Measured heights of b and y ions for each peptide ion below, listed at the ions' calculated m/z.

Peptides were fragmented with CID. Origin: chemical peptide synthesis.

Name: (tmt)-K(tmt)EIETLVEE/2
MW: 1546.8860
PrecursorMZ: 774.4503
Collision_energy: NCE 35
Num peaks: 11
479.802 12 b4++
530.326 29 b5++
587.428 94 b1
636.402 87 b7++
700.924 100 b8++
716.471 2 b2
829.555 2 b3
958.597 5 b4
1059.645 3 b5
1172.729 5 b6
1271.797 6 b7

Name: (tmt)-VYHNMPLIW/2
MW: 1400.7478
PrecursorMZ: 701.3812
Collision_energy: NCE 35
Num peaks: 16
318.181 5 y2
329.239 1 b1
372.206 9 b4++
437.726 25 b5++
455.734 1 y7++
486.252 10 b6++
492.302 1 b2
528.318 50 y4
542.794 100 b7++
599.336 95 b8++
629.361 6 b3
659.359 3 y5
743.404 7 b4
874.444 64 b5
1084.581 6 b7
1197.665 2 b8

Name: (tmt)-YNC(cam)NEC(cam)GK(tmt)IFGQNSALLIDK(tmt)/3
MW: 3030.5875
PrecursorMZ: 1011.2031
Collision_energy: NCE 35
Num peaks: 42
359.239 1 y4++
376.276 44 y1
393.234 5 b1
491.303 17 y2
507.276 4 b2
604.387 19 y3
667.307 3 b3
717.471 23 y4
742.855 26 b8++
781.350 5 b4
799.397 43 b9++
830.555 21 y5
872.931 19 b10++
901.592 29 y6
910.393 21 b5
953.082 5 y13++
965.471 17 b12++
981.593 9 y14++
988.624 13 y7
1022.493 29 b13++
1061.608 9 y15++
1066.009 11 b14++
1070.423 6 b6
1101.527 43 b15++
1102.667 35 y8
1126.130 3 y16++
1127.445 6 b7
1158.069 60 b16++
1183.151 7 y17++
1214.611 50 b17++
1230.725 3 y9
1263.167 6 y18++
1271.153 11 b18++
1287.747 19 y10
1320.188 34 y19++
1328.667 100 b19++
1434.815 15 y11
1484.703 5 b8
1547.899 5 y12
1597.787 4 b9
1744.855 3 b10
1801.877 1 b11

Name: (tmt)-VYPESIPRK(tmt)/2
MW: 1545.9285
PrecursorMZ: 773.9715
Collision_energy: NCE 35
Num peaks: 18
329.239 41 b1
376.276 27 y1
415.276 4 y5++
492.302 48 b2
528.324 8 y7++
586.337 8 b8++
589.355 2 b3
609.856 24 y8++
629.430 17 y3
718.397 24 b4
742.514 82 y4
805.429 10 b5
829.546 35 y5
918.513 13 b6
958.588 6 y6
1055.641 100 y7
1171.667 11 b8
1218.704 60 y8

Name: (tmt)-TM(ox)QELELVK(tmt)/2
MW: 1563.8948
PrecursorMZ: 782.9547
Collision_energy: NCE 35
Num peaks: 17
331.218 16 b1
359.239 3 y4++
376.276 100 y1
475.344 38 y2
478.253 6 b2
588.428 81 y3
606.312 8 b3
717.471 39 y4
735.354 29 b4
830.555 56 y5
848.439 14 b5
959.597 22 y6
977.481 46 b6
1087.656 16 y7
1090.565 33 b7
1189.634 53 b8
1234.691 12 y8